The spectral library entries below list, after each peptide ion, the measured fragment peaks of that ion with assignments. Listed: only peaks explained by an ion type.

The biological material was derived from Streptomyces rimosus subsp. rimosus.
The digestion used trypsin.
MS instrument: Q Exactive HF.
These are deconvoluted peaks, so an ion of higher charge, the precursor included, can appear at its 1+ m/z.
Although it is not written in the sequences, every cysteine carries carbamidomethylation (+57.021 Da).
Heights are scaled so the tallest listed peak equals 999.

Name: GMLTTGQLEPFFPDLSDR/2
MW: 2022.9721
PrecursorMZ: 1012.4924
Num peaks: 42
161.075 25 a2
175.120 125 y1
186.087 24 int(GQ)
189.070 61 b2
197.129 27 int(LT-H2O)
215.140 33 int(LT)
242.151 33 int(QL)
245.130 16 int(ML)
287.135 37 int(TGQ)
299.172 17 int(GQL)
302.157 44 b3
326.172 18 int(PDL)
377.179 45 y3
385.189 26 b4-H2O
388.185 26 int(TTGQ)
400.224 17 int(TGQL)
403.202 46 b4
486.238 47 b5-H2O
490.264 185 y4
543.264 24 b6-H2O
605.293 17 y5
671.314 55 b7-H2O
685.315 18 y6-NH3
689.333 23 b7
702.343 310 y6
723.365 20 y12-H2O^2
784.406 20 b8-H2O
802.412 32 b8
849.411 93 y7
913.450 22 b9-H2O
931.459 23 b9
996.480 36 y8
1076.515 37 y9-NH3
1093.535 999 y9
1204.569 86 y10-H2O
1222.578 267 y10
1335.663 245 y11
1445.706 49 y12-H2O
1463.726 56 y12
1520.744 227 y13
1621.791 117 y14
1722.837 56 y15
Probability: 99%

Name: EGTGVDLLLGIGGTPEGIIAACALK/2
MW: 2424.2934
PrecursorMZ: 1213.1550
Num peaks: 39
272.124 36 int(GVD)
327.130 62 b4-H2O
342.203 52 int(DLL)
397.209 37 int(PEGI)
416.214 39 a5
426.198 112 b5-H2O
444.209 39 b5
491.266 149 y4
510.296 50 int(PEGII)
541.226 290 b6-H2O
559.237 55 b6
562.304 159 y5
581.331 69 int(PEGIIA)
633.341 239 y6
644.325 50 a7
654.310 280 b7-H2O
672.322 122 b7
746.426 188 y7
757.413 58 a8
767.395 266 b8-H2O
785.405 141 b8
880.479 117 b9-H2O
898.490 67 b9
916.528 160 y9
937.502 126 b10-H2O
955.512 98 b10
1050.591 45 b11-H2O
1068.597 40 b11
1142.627 600 y11
1243.673 107 y12
1300.698 228 y13
1339.705 69 y14-H2O
1357.718 999 y14
1470.801 199 y15
1527.824 891 y16
1622.903 38 y17-H2O
1640.908 485 y17
1753.994 179 y18
1867.083 42 y19
Probability: 99%

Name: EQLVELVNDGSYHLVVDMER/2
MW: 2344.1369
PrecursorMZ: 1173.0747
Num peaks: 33
175.120 276 y1
213.159 83 int(LV)
229.119 111 int(VE)
240.098 149 b2-H2O
243.134 71 int(EL)
258.109 372 b2
342.205 159 int(LVE)
353.183 356 b3-H2O
371.194 424 b3
435.203 349 y3
452.250 182 b4-H2O
470.262 177 b4
550.230 258 y4
581.294 167 b5-H2O
599.309 183 b5
649.300 229 y5
694.374 97 b6-H2O
712.390 114 b6
748.369 270 y6
861.454 201 y7
929.454 133 y16-H2O^2
998.507 267 y8
1161.581 120 y9
1248.606 126 y10
1305.630 701 y11
1467.674 67 b13-NH3
1517.680 78 y13-NH3
1534.701 999 y13
1633.774 323 y14
1696.842 91 b15
1746.855 319 y15
1875.891 518 y16
1974.961 82 y17
Probability: 99%